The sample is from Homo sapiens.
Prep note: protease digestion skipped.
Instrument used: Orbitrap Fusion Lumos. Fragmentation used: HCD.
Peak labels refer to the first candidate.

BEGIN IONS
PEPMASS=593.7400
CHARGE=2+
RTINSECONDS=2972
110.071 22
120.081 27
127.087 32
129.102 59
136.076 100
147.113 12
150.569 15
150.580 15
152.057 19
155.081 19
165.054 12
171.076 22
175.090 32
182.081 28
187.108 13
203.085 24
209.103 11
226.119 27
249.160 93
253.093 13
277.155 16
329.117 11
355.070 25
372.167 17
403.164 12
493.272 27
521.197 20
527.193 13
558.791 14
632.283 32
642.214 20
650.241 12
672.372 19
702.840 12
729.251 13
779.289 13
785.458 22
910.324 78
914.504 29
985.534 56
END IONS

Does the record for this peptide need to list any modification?
The answer is no.

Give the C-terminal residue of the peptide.
Y, that is, tyrosine.

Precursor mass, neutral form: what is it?
The neutral mass is 1185.465 Da, from (m/z − 1.00728) × 2.

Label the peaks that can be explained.
110.071 (Imm-H), 136.076 (Imm-Y), 182.081 (y1), 249.160 (a2), 277.155 (b2), 521.197 (y4), 527.193 (internal MEEH), 650.241 (y5), 779.289 (y6), 910.324 (y7)

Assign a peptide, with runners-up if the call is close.
YIMEEHDSY 99%

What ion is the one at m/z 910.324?
m/z 910.324 = y7; the last 7 residues (MEEHDSY), charge 1+.